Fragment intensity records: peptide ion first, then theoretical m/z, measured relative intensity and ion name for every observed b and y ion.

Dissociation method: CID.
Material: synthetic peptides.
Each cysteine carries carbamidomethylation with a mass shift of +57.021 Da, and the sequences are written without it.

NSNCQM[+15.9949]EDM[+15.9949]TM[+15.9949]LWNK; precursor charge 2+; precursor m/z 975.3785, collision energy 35
316.1252,43 = b3;
447.2350,967 = y3;
476.1558,164 = b4;
478.2224,112 = y7++;
560.3191,853 = y4;
604.2144,130 = b5;
707.3545,380 = y5;
737.8042,163 = y11++;
751.2498,180 = b6;
808.4022,391 = y6;
874.8410,1000 = y13++;
880.2924,179 = b7;
955.4376,257 = y7;
995.3193,108 = b8;
1070.4645,487 = y8;
1142.3547,27 = b9;
1199.5071,498 = y9;
1243.4023,86 = b10;
1346.5425,386 = y10;
1390.4377,343 = b11;
1474.6011,125 = y11;
1503.5219,422 = b12;
1634.6317,102 = y12;
1689.6012,194 = b13;
1748.6747,60 = y13;
1803.6442,88 = b14

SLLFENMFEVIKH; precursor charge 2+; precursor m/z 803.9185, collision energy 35
284.1717,117 = y2;
314.2074,116 = b3;
386.7213,3 = y6++;
397.2558,108 = y3;
452.2415,7 = y7++;
461.2758,43 = b4;
496.3242,108 = y4;
509.2629,41 = y8++;
573.7842,50 = y9++;
590.3184,47 = b5;
625.3668,137 = y5;
647.3184,643 = y10++;
703.8605,1000 = y11++;
704.3614,1000 = b6;
726.3838,10 = b12++;
760.4025,58 = y12++;
772.4352,284 = y6;
835.4019,71 = b7;
903.4757,171 = y7;
982.4703,82 = b8;
1017.5186,423 = y8;
1111.5128,118 = b9;
1146.5612,409 = y9;
1210.5813,171 = b10;
1293.6296,336 = y10;
1323.6653,145 = b11;
1406.7137,86 = y11;
1451.7603,32 = b12;
1519.7977,1 = y12

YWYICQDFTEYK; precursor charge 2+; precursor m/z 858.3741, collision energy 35
310.1761,72 = y2;
350.1499,434 = b2;
439.2187,41 = y3;
513.2133,381 = b3;
540.2664,110 = y4;
545.7291,29 = y8++;
602.2712,8 = y9++;
626.2973,105 = b4;
683.8029,136 = y10++;
687.3348,96 = y5;
776.8425,75 = y11++;
786.3279,65 = b5;
802.3618,166 = y6;
914.3865,55 = b6;
930.4203,223 = y7;
1029.4135,61 = b7;
1090.4509,1000 = y8;
1176.4819,65 = b8;
1203.5350,589 = y9;
1277.5295,45 = b9;
1366.5984,903 = y10;
1406.5721,97 = b10;
1552.6777,13 = y11;
1569.6355,64 = b11

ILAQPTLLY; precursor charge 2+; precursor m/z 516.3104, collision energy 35
182.0812,373 = y1;
227.1754,84 = b2;
295.1652,191 = y2;
298.2125,47 = b3;
408.2493,32 = y3;
426.2711,802 = b4;
509.2970,11 = y4;
523.3239,5 = b5;
606.3497,834 = y5;
624.3715,55 = b6;
734.4083,37 = y6;
737.4556,300 = b7;
805.4454,35 = y7;
850.5397,1000 = b8;
918.5295,4 = y8

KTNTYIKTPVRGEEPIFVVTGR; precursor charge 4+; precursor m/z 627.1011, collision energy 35
216.6319,17 = y4++;
223.1239,2 = b4++;
230.1499,2 = b2;
232.1404,36 = y2;
266.1661,36 = y5++;
304.6556,21 = b5++;
333.1881,247 = y3;
339.7003,189 = y6++;
344.1928,7 = b3;
349.8660,3 = b9+++;
361.1976,10 = b6++;
396.2423,11 = y7++;
425.2451,73 = b7++;
432.2565,749 = y4;
444.7687,119 = y8++;
453.9175,31 = y12+++;
453.9296,31 = b12+++;
475.7689,86 = b8++;
486.9403,10 = y13+++;
496.9438,37 = b13+++;
519.2912,20 = y14+++;
524.2953,19 = b9++;
531.3250,521 = y5;
539.9580,77 = b14+++;
552.9738,23 = y15+++;
572.3090,640 = b15+++;
573.8113,87 = y10++;
573.8295,87 = b10++;
595.6721,120 = y16+++;
602.3220,61 = y11++;
608.3038,407 = b5;
610.0036,476 = b16+++;
633.3668,4 = y17+++;
651.8801,22 = b11++;
659.0264,402 = b17+++;
678.3933,668 = y6;
680.3726,66 = y12++;
680.3908,66 = b12++;
687.7213,33 = y18+++;
721.3879,76 = b6;
721.4038,76 = y19+++;
729.9068,31 = y13++;
744.9121,39 = b13++;
758.7546,60 = b20+++;
759.4181,95 = y20+++;
777.7618,23 = b21+++;
778.4332,272 = y14++;
791.4774,32 = y7;
793.1006,559 = y21+++;
809.4334,159 = b14++;
828.9570,175 = y15++;
849.4828,147 = b7;
857.9598,165 = b15++;
888.5302,167 = y8;
893.0045,35 = y16++;
914.5018,1000 = b16++;
949.5466,1 = y17++;
950.5306,23 = b8;
988.0360,427 = b17++;
1017.5728,8 = y9;
1037.5702,127 = b18++;
1047.5834,2 = b9;
1081.6021,6 = y19++;
1087.1044,12 = b19++;
1138.6235,1 = y20++;
1146.6154,3 = y10;
1146.6517,3 = b10;
1189.1473,4 = y21++

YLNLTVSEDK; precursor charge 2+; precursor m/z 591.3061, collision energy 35
262.1397,43 = y2;
277.1547,216 = b2;
289.1450,7 = y5++;
391.1823,268 = y3;
391.1976,268 = b3;
396.2109,4 = y7++;
453.2324,29 = y8++;
478.2144,287 = y4;
504.2816,148 = b4;
509.7744,15 = y9++;
577.2828,205 = y5;
605.3293,43 = b5;
678.3304,523 = y6;
704.3978,51 = b6;
791.4146,239 = y7;
791.4298,239 = b7;
905.4575,1000 = y8;
920.4724,23 = b8;
1018.5415,47 = y9;
1035.4993,27 = b9

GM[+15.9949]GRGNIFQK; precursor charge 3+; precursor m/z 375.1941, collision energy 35
138.0893,1 = y2++;
147.1128,17 = y1;
205.0641,54 = b2;
209.5970,6 = b4++;
211.6235,32 = y3++;
238.1077,1 = b5++;
262.0856,5 = b3;
268.1656,34 = y4++;
275.1714,20 = y2;
295.1292,15 = b6++;
325.1870,12 = y5++;
351.6712,45 = b7++;
353.6978,1000 = y6++;
418.1867,6 = b4;
422.2398,211 = y3;
425.2054,11 = b8++;
431.7483,18 = y7++;
460.2591,687 = y8++;
475.2082,24 = b5;
489.2347,16 = b9++;
533.7767,9 = y9++;
535.3239,38 = y4;
589.2511,16 = b6;
649.3668,1 = y5;
702.3351,7 = b7;
706.3882,5 = y6;
849.4036,3 = b8;
862.4894,1 = y7

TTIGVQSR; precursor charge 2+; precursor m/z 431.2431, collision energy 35
175.1190,124 = y1;
203.1026,305 = b2;
245.1426,3 = y4++;
262.1510,68 = y2;
316.1867,56 = b3;
330.1954,446 = y6++;
373.2082,65 = b4;
380.7192,38 = y7++;
390.2096,239 = y3;
472.2766,79 = b5;
489.2780,138 = y4;
546.2994,821 = y5;
600.3351,30 = b6;
659.3835,1000 = y6;
687.3672,6 = b7;
760.4312,6 = y7

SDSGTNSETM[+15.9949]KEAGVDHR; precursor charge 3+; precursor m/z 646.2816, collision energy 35
203.0663,69 = b2;
214.1060,5 = y3++;
263.6403,13 = y4++;
290.0983,45 = b3;
292.1510,33 = y5++;
312.1779,490 = y2;
327.6695,54 = y6++;
347.1198,12 = b4;
392.1908,16 = y7++;
427.2048,99 = y3;
448.1674,27 = b5;
456.2383,37 = y8++;
526.2732,71 = y4;
529.7560,32 = y9++;
562.2103,34 = b6;
580.2798,141 = y10++;
583.2947,421 = y5;
649.2424,1 = b7;
654.3318,135 = y6;
677.7750,79 = b13++;
688.3171,268 = y12++;
706.2857,42 = b14++;
745.3386,372 = y13++;
755.8199,48 = b15++;
778.2850,25 = b8;
783.3744,57 = y7;
795.8625,186 = y14++;
813.3334,168 = b16++;
824.3732,568 = y15++;
867.8892,1000 = y16++;
879.3326,13 = b9;
881.8629,43 = b17++;
911.4694,6 = y8;
925.4027,36 = y17++;
1026.3680,19 = b10;
1058.5048,1 = y9;
1154.4630,8 = b11;
1283.5056,23 = b12;
1354.5427,6 = b13;
1411.5642,3 = b14;
1625.6595,2 = b16

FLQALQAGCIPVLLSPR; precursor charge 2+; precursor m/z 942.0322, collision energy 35
272.1717,27 = y2;
359.2037,258 = y3;
389.2183,38 = b3;
460.2554,47 = b4;
472.2878,108 = y4;
556.3182,13 = y10++;
573.3395,112 = b5;
585.3719,173 = y5;
591.8368,22 = y11++;
655.8661,3 = y12++;
684.4403,40 = y6;
701.3981,118 = b6;
712.4081,15 = y13++;
747.9267,7 = y14++;
772.4352,234 = b7;
781.4930,1000 = y7;
811.9560,76 = y15++;
829.4567,92 = b8;
868.4980,8 = y16++;
894.5771,172 = y8;
989.4873,132 = b9;
1054.6078,172 = y9;
1102.5714,598 = b10;
1111.6293,638 = y10;
1182.6664,362 = y11;
1199.6241,4 = b11;
1298.6925,132 = b12;
1310.7250,303 = y12;
1411.7766,114 = b13;
1423.8090,62 = y13;
1494.8461,52 = y14;
1524.8607,472 = b14;
1611.8927,151 = b15;
1622.9047,8 = y15;
1735.9888,6 = y16